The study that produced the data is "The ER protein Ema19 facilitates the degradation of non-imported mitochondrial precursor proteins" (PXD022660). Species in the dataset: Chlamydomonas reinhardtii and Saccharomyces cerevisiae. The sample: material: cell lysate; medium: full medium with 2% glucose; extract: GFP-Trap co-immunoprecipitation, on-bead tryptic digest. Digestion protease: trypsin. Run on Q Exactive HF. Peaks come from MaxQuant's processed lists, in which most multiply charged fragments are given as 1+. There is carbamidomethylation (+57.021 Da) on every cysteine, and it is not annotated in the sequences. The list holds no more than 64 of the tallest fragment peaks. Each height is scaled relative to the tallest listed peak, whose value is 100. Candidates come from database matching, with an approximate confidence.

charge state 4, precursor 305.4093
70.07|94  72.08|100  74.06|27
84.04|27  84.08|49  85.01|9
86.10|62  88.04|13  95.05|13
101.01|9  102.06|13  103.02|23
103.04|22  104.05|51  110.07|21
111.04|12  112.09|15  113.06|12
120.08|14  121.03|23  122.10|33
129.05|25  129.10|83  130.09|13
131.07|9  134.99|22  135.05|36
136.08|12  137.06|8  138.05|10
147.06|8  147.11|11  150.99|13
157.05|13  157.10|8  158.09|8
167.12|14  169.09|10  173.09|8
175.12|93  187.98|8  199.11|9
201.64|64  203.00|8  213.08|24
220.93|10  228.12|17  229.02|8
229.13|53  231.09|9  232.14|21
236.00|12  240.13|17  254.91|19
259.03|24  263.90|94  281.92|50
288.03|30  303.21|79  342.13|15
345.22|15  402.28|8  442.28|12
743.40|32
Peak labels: imm(V) at 72.08, imm(P) at 70.07, y1 at 175.12, y2 at 303.21, y3^2+ at 201.64, imm(M) at 104.05, imm(K-17) at 84.08, y6 at 743.40, imm(E-18) at 84.04, internal PED at 342.13, imm(R-17) at 112.09, imm(D) at 88.04, imm(E) at 102.06, y1-17 at 158.09, y3 at 402.28
Call: MEKSPEDVKR (strong, 90%)
Mass error: +0.6 ppm; Matched intensity: 39%; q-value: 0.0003; Source protein: Translation initiation factor RLI1 (RLI1, Q03195); Species: Saccharomyces cerevisiae; Neutral mass: 1217.608 Da; Stretches of unproven order: M1-S4, P5-D7